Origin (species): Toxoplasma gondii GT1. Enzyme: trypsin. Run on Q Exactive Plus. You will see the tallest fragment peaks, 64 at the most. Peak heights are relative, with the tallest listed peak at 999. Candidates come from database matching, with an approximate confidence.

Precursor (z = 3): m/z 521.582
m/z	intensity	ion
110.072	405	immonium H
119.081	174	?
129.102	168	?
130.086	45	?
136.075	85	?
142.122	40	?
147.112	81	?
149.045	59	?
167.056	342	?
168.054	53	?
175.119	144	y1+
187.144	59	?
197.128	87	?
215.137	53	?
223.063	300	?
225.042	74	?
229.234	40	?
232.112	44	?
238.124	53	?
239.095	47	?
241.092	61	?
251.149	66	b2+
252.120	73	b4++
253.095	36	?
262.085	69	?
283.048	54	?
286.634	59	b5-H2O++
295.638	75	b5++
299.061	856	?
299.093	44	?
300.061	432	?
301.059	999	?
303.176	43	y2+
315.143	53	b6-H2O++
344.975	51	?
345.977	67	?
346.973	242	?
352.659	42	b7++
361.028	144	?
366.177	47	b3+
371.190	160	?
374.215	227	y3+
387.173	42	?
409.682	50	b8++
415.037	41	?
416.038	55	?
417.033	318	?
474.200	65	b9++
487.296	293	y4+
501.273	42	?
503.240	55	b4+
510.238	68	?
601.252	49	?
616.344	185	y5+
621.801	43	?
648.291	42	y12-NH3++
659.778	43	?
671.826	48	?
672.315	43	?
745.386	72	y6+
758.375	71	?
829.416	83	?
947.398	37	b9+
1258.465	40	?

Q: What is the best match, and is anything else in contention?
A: HLDHSGGNEELAQR 0.99

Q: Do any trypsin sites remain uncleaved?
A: None present.